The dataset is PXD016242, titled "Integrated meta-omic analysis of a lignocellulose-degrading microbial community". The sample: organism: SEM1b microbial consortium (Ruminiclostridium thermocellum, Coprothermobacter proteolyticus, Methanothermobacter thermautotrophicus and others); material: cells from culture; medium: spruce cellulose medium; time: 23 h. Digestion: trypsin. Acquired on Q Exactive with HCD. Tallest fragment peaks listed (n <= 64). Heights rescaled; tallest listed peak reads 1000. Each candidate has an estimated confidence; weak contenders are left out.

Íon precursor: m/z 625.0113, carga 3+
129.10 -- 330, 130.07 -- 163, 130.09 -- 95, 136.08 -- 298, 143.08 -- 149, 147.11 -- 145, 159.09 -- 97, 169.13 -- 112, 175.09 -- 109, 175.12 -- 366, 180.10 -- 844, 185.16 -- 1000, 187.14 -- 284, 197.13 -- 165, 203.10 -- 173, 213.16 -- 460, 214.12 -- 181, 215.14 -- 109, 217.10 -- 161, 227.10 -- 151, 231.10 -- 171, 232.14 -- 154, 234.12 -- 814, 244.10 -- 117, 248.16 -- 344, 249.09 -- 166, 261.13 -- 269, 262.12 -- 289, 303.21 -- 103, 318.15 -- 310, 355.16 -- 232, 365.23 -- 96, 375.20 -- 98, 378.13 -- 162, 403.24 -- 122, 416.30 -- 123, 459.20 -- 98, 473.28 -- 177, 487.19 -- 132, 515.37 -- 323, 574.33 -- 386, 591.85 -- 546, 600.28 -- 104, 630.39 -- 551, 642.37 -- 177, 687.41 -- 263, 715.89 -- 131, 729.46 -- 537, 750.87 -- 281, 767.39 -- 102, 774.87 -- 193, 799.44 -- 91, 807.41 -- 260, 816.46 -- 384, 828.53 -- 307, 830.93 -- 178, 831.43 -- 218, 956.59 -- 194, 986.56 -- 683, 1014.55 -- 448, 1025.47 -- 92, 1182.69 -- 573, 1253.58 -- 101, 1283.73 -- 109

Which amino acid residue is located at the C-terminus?
The residue is arginine (R).

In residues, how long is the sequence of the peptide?
Its length is 16 residues.

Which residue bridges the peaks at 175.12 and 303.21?
The peaks are 128.09 apart, matching lysine (K) with residue mass 128.09.

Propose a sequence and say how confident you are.
#1 VLTEM[Oxidation]TPEQVVDVIKR - 99%

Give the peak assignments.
{"y(1)": 175.12, "a(2)": 185.16, "b(2)": 213.16, "y(2)": 303.21, "internal-PEQ": 355.16, "y(6)(2+)": 365.23, "internal-TEM[Oxidation]": 378.13, "y(3)": 416.30, "y(4)": 515.37, "y(10)(2+)": 591.85, "y(5)": 630.39, "y(11)(2+)": 642.37, "y(12)(2+)": 715.89, "y(6)": 729.46, "y(7)": 828.53, "y(14)(2+)": 830.93, "y(14)(2+) isotope": 831.43, "y(8)": 956.59, "y(10)": 1182.69, "y(11)": 1283.73}

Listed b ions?
b2.

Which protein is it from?
NADH dehydrogenase (Quinone) (Cthe_0341, A3DCA0, Acetivibrio thermocellus), residues 145 to 160.

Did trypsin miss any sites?
The count is 1, after K15.

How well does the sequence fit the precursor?
Using the theoretical m/z of 625.0082, one obtains an error of +5.0 ppm.